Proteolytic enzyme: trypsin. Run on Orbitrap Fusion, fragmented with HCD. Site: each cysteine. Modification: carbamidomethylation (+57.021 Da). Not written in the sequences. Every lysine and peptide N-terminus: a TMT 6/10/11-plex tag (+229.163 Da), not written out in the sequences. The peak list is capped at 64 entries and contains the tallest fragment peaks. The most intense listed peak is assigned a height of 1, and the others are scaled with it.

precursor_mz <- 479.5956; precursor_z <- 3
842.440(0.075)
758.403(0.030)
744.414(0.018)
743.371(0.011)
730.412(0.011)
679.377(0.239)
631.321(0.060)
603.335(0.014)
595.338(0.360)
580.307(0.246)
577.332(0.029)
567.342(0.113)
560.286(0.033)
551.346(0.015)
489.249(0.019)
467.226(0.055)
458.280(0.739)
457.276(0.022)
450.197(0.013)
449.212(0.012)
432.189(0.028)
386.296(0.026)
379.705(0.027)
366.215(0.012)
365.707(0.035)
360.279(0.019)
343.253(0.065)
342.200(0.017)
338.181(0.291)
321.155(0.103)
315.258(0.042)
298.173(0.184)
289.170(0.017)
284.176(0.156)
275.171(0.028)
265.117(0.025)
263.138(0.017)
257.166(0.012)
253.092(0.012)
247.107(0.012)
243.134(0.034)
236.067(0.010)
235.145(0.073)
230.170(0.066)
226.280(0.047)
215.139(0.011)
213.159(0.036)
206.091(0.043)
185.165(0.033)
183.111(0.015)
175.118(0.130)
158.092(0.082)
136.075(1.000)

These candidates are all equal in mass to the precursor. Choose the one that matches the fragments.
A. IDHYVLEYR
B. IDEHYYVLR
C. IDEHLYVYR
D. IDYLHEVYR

IDHYVLEYR, labeled A.

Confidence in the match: secure, 99%
Labelled peaks:
ion	m/z
Imm-Y	136.08
b2	458.28
b3	595.34
y2	338.18
y4	580.31
y5	679.38
b3++	298.17
y1	175.12
a3	567.34
y2-NH3	321.16
y1-NH3	158.09
y6	842.44
internal YV-CO	235.15
whole tag	230.17
b1	343.25
y3	467.23
a1	315.26
internal VL	213.16
internal LE	243.13
internal VL-CO	185.17
b4	758.40
b3-H2O	577.33
b4++	379.71
internal YV	263.14
internal VLE	342.20
b3-H2O++	289.17
y3-NH3	450.20
internal DH	253.09
y3-H2O	449.21
internal LE-CO	215.14